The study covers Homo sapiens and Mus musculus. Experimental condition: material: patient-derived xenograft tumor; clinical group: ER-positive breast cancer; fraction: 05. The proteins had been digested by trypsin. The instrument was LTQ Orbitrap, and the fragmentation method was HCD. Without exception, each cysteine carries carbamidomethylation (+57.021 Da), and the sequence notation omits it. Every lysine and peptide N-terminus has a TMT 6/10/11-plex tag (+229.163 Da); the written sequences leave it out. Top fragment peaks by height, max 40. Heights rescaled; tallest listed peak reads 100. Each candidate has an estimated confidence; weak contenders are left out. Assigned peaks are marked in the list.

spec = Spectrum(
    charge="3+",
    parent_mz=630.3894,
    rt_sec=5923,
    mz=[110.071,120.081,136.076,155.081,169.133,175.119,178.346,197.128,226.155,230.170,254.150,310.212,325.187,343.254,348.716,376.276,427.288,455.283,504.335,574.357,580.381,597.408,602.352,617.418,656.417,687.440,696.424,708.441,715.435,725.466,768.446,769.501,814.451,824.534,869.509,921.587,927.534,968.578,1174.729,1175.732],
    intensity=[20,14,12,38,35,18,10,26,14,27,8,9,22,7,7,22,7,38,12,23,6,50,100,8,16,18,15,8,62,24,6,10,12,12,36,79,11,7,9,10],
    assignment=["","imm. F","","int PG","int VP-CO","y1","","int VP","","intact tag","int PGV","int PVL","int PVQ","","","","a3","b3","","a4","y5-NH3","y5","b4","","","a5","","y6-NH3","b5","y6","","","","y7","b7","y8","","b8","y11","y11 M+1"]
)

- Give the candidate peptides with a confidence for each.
  1) PGAFIPGVPVQPVLLR, 99%

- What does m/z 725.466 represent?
  m/z 725.466 = y6; the last 6 residues (QPVLLR), charge 1+.

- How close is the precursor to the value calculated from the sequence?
  The theoretical m/z is 630.3907, which gives an error of -2.0 ppm.